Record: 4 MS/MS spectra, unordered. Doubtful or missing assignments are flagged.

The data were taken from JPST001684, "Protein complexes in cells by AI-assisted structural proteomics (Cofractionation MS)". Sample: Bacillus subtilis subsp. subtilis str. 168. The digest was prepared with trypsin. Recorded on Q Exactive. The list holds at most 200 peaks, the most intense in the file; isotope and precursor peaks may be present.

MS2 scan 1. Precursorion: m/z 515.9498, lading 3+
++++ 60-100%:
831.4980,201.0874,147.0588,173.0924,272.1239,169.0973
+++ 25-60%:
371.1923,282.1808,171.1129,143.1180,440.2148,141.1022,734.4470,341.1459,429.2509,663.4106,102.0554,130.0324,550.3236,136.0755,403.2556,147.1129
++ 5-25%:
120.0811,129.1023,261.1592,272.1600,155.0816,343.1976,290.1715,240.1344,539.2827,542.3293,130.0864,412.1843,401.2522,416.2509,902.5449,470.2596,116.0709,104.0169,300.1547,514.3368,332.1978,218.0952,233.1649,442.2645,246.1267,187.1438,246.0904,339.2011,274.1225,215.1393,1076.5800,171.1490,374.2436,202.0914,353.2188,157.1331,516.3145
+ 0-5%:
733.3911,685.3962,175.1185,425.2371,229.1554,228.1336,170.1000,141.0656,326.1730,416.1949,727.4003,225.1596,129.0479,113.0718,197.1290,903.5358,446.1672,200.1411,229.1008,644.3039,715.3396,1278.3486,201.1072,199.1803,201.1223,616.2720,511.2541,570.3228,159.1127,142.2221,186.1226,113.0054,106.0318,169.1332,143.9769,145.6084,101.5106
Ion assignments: 147.1129: y1, 290.1715: y2, 403.2556: y3, 550.3236: y4, 663.4106: y5, 734.4470: y6, 831.4980: y7, 416.2509: y7^2, 1076.5800: y9, 201.0874: b2, 272.1239: b3, 371.1923: b4, 470.2596: b5, 644.3039: b6, 715.3396: b7, 129.1023: y1-H2O, 130.0864: y1-NH3, 272.1600: y2-H2O, 173.0924: a2, 343.1976: a4, 442.2645: a5, 141.1022: internal-AP-CO, 143.1180: internal-AV-CO, 169.0973: internal-AP, 171.1129: internal-AV, 218.0952: internal-C[+71.0371]A-CO, 233.1649: internal-LF-CO, 240.1344: internal-APA, 246.0904: internal-C[+71.0371]A, 246.1267: internal-VC[+71.0371]-CO, 261.1592: internal-LF, 274.1225: internal-VC[+71.0371], 282.1808: internal-PAL, 300.1547: internal-EAV, 332.1978: internal-ALF, 353.2188: internal-APAL, 374.2436: internal-LFL, 429.2509: internal-PALF, 685.3962: internal-PALFLE[+14.0157], 102.0554: Imm-E, 120.0811: Imm-F, 170.1000: internal-AP isotope, 202.0914: b2 isotope
Assignment: AEAVVC[+71.0371]APALFLE[+14.0157]K, probability 40%
Observed mass: 1544.828 Da

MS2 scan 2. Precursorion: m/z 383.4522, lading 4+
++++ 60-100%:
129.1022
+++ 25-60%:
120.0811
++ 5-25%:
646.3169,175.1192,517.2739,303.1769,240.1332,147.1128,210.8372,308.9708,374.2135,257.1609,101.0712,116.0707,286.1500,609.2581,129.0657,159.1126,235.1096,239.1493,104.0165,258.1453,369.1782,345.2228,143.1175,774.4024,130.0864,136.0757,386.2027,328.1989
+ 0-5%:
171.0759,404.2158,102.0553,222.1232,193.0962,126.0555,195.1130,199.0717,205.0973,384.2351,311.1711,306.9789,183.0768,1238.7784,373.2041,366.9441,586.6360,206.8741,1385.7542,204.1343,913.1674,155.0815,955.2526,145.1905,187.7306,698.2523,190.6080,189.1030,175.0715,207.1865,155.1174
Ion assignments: 175.1192: y1, 303.1769: y2, 374.2135: y3, 517.2739: y4, 646.3169: y5, 257.1609: b2, 328.1989: b3, 239.1493: b2-H2O, 240.1332: b2-NH3, 120.0811: b2-H2O^2, 311.1711: b3-NH3, 101.0712: Imm-Q, 102.0553: Imm-E
Assignment: KQAQDSVKEE[Methyl]AQR, probability 90%
PTMs: methylation on E10 | Elemental formula: C62H107N21O24 | Calculated mass: 1529.7798 Da | Protein's organism: Bacillus subtilis | Observed mass: 1529.780 Da

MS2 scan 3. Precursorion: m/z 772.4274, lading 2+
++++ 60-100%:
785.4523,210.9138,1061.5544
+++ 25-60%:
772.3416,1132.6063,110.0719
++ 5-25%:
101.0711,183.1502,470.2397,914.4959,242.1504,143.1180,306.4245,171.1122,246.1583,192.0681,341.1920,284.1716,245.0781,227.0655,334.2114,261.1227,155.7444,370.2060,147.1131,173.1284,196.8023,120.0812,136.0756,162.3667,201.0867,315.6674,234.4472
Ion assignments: 246.1583: y2, 785.4523: y7, 914.4959: y8, 1061.5544: y9, 1132.6063: y10, 171.1122: b2, 143.1180: a2, 242.1504: internal-IQ, 370.2060: internal-GIQA, 101.0711: Imm-Q, 120.0812: Imm-F
Assignment: LGIQAFEPTLVEGR[Methyl], probability 20% / LGIQAFEPTLVE[Methyl]GR, probability 20%
Too few site-determining ions to place the modification firmly.
Observed mass: 1542.840 Da

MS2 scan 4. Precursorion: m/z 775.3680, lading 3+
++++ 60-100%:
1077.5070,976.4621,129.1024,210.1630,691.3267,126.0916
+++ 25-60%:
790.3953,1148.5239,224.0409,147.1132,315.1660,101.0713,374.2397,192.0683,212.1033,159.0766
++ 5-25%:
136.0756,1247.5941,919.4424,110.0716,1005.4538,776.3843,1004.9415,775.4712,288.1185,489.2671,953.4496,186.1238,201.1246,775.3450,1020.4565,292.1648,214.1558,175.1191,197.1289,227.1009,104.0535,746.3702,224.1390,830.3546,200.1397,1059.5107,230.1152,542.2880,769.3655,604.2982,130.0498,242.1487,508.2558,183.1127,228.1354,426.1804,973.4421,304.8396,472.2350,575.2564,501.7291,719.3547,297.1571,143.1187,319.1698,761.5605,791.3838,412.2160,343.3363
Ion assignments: 147.1132: y1, 374.2397: y3, 489.2671: y4, 604.2982: y5, 691.3267: y6, 790.3953: y7, 919.4424: y8, 976.4621: y9, 1077.5070: y10, 292.1648: b2, 1020.4565: b8, 1148.5239: b9, 1247.5941: b10, 129.1024: y1-H2O, 501.7291: b8-H2O^2, 769.3655: prec-H2O^3, 159.0766: internal-TG, 183.1127: internal-VT-H2O, 200.1397: internal-QV-CO, 201.1246: internal-VT, 228.1354: internal-QV, 288.1185: internal-TGE, 101.0713: Imm-Q, 104.0535: Imm-M, 136.0756: Imm-Y
Assignment: KYKPN[-17.0265]MTC[+71.0371]QVTGEVSDDNLK, probability 30%
Observed mass: 2323.082 Da